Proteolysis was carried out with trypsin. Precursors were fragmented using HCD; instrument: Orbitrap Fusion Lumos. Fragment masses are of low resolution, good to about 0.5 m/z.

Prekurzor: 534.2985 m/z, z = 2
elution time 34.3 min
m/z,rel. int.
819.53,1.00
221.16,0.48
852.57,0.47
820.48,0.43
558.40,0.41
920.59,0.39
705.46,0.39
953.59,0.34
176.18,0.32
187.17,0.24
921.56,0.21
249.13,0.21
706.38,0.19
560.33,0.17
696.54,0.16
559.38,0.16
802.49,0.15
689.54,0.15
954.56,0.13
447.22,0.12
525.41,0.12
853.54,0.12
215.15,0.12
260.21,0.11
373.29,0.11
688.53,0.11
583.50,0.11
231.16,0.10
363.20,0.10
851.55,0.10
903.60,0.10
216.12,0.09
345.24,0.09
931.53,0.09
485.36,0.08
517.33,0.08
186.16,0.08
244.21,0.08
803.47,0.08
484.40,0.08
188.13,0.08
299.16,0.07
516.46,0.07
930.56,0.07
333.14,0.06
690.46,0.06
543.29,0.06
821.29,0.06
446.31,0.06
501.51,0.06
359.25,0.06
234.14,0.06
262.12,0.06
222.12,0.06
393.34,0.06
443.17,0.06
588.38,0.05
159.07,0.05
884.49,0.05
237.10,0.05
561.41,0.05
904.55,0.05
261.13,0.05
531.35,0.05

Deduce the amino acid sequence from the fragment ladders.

The precursor at m/z 534.2985 with charge 2+ has a neutral mass of 1066.582 Da.

y-ion ladder, read starting at the C-terminus, from H2O plus a proton (19.018):
y2 260.21: +241.19 = a gap that could be K/Q + L/I
y3 373.29: +113.08 = L/I
y4 501.51: +128.22 = K/Q
y5 558.40: +56.89 = G
y6 705.46: +147.06 = F
y7 819.53: +114.07 = N
y8 920.59: +101.06 = T
MH+ minus the last y ion: 147.00 = F

Take a proton (1.007) as the start and read the b series from the N-terminus:
b2 249.13: +248.12 = a gap that could be F + T, or M(+15.99) + T
b3 363.20: +114.07 = N
b 921.56: +558.36 = a stretch of undetermined residues
The last b ion falls 128.02 short of MH+ minus water, which corresponds to K/Q

b 921.56 plus y 260.21 differs from the neutral mass plus two protons by 113.17 = L/I

Record: peptide FTNFGQIIK, matched; mass 1066.581 Da, calculated. The mass differences alone cannot distinguish L from I or K from Q.

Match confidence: 0.99
What each peak is: a2 at 221.16 | b2-18 at 231.16 | b2 at 249.13 | y2 at 260.21 | b3-18 at 345.24 | b3 at 363.20 | y3 at 373.29 | y4-17 at 484.40 | y4 at 501.51 | prec-18^2 at 525.41 | y5 at 558.40 | y5 isotope at 559.38 | y6 at 705.46 | y6 isotope at 706.38 | y7-17 at 802.49 | y7-17 isotope at 803.47 | y7 at 819.53 | y7 isotope at 820.48 | b8-18 or y8-17 at 903.60 | y8 at 920.59 | b8 at 921.56